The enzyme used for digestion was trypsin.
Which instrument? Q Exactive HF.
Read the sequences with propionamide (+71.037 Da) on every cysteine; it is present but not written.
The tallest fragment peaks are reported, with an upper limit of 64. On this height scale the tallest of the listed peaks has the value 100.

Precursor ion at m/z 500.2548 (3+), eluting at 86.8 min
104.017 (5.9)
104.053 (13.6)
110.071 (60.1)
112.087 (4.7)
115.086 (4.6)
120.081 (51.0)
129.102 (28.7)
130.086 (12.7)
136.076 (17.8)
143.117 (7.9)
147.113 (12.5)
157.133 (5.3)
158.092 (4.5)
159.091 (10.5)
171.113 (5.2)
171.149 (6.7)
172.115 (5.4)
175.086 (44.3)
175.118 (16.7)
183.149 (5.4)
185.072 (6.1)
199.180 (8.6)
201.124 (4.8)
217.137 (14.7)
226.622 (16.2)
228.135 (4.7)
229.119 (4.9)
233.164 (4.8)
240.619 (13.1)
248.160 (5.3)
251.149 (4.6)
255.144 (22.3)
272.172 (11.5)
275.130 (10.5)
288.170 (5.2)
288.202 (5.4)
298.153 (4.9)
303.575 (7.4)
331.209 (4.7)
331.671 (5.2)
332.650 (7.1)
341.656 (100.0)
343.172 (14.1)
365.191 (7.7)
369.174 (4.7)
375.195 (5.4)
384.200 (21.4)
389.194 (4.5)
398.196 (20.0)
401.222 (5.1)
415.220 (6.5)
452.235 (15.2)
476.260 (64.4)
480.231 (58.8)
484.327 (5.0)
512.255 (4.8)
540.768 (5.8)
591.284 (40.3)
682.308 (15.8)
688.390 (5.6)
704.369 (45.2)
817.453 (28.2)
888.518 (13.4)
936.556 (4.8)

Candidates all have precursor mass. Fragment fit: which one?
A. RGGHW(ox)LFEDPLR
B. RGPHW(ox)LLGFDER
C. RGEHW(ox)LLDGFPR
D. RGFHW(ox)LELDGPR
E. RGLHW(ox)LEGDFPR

C - RGEHW(ox)LLDGFPR. Matched b and y ions stand at 2 for A, 1 for B, 14 for C, 2 for D and 4 for E.

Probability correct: 0.90
Fragment matches: 175.12 y1, 272.17 y2, 476.26 y4, 591.28 y5, 704.37 y6, 817.45 y7, 343.17 b3, 480.23 b4, 240.62 b4 2+, 682.31 b5, 341.66 b5 2+, 398.20 b6 2+, 512.26 b8 2+, 540.77 b9 2+, 158.09 y1-NH3, 255.14 y2-NH3, 332.65 b5-H2O 2+, 389.19 b6-H2O 2+, 452.24 a4, 201.12 int. LD-CO, 229.12 int. LD, 110.07 imm(H), 112.09 imm(R-NH3), 120.08 imm(F), 159.09 imm(W)